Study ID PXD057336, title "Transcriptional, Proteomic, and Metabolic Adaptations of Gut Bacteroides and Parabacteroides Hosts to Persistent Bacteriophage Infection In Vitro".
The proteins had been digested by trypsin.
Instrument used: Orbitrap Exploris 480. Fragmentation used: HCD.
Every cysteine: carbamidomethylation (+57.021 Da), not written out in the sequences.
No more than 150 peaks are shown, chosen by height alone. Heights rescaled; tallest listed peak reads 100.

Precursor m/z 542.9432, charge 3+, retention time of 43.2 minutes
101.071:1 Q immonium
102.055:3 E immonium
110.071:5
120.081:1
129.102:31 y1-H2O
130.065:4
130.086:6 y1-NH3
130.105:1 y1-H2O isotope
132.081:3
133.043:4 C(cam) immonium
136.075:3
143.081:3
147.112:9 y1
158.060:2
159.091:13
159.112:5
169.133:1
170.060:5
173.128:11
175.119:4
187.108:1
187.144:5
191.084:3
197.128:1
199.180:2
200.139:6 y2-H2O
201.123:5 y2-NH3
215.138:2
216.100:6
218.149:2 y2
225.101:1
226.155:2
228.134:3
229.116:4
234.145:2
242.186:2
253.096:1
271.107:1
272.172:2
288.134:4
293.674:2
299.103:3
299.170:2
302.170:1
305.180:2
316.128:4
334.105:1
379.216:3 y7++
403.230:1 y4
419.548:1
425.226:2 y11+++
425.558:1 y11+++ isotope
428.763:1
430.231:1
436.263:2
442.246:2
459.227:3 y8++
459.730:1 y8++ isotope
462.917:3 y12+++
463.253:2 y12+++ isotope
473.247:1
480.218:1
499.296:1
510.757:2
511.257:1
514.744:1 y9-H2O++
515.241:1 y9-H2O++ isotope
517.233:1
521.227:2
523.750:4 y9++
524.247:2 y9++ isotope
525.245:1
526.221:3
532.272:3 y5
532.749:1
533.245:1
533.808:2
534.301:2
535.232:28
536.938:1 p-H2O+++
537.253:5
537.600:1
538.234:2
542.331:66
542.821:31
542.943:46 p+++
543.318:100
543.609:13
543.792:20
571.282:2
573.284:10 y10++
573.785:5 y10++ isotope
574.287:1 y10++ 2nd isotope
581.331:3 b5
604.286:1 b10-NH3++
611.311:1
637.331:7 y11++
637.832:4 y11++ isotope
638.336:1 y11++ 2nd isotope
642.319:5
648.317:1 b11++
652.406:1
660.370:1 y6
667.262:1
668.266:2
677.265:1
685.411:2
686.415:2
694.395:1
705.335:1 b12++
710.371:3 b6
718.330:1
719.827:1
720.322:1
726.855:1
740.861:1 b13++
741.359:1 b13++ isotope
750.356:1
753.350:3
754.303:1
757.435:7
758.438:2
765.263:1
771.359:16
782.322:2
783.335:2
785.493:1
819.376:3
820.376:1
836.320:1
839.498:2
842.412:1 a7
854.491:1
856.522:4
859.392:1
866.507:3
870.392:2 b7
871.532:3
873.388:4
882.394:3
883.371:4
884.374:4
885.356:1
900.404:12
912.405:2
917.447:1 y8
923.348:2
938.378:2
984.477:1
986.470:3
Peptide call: (pyro)-QEIKVECPKEANAK (prob. 0.99)
Precursor mass error: -0.3 ppm
Share of listed intensity explained: 27%
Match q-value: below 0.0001
Measured neutral mass: 1625.808 Da
Order not fixed by the main ion series: Q1-E2